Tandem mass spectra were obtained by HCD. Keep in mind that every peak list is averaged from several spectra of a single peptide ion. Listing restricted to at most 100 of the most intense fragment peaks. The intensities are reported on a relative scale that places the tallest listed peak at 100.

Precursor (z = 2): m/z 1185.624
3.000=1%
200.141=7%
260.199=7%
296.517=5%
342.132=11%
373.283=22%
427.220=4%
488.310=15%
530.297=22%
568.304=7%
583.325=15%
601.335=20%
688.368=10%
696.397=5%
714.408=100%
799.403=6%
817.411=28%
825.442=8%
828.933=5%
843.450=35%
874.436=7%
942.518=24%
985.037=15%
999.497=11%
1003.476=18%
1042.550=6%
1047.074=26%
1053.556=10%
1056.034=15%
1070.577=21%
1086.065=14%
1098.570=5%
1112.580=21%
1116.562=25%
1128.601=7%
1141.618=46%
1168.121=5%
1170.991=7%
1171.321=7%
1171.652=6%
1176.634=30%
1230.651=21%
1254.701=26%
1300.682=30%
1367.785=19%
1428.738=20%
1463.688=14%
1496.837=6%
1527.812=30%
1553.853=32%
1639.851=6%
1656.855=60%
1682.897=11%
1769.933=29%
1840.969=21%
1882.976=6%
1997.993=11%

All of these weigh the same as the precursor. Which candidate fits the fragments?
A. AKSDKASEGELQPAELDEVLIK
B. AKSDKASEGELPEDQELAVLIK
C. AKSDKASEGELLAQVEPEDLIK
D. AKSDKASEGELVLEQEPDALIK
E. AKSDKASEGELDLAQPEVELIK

Choice C (AKSDKASEGELLAQVEPEDLIK). A count of matched b and y ions gives 24 for A, 24 for B, 35 for C, 24 for D and 24 for E.

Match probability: 0.99
Fragment matches: 200.141 b2; 260.199 y2; 342.132 int(PED); 373.283 y3; 488.310 y4; 530.297 b5; 568.304 int(PEDLI); 583.325 b6-H2O; 601.335 b6; 688.368 b7; 696.397 y6-H2O; 714.408 y6; 799.403 b8-H2O; 817.411 b8; 825.442 y7-H2O; 828.933 b16²⁺; 843.450 y7; 874.436 b9; 942.518 y8; 985.037 y18²⁺; 999.497 b19²⁺; 1003.476 b10; 1042.550 y19²⁺; 1053.556 y9-NH3; 1056.034 b20²⁺; 1070.577 y9; 1086.065 y20²⁺; 1112.580 b21²⁺; 1116.562 b11; 1141.618 y10; 1176.634 prec-H2O²⁺; 1254.701 y11; 1300.682 b13; 1367.785 y12; 1428.738 b14; 1496.837 y13; 1527.812 b15; 1553.853 y14; 1656.855 b16; 1682.897 y15; 1769.933 y16; 1840.969 y17; 1997.993 b19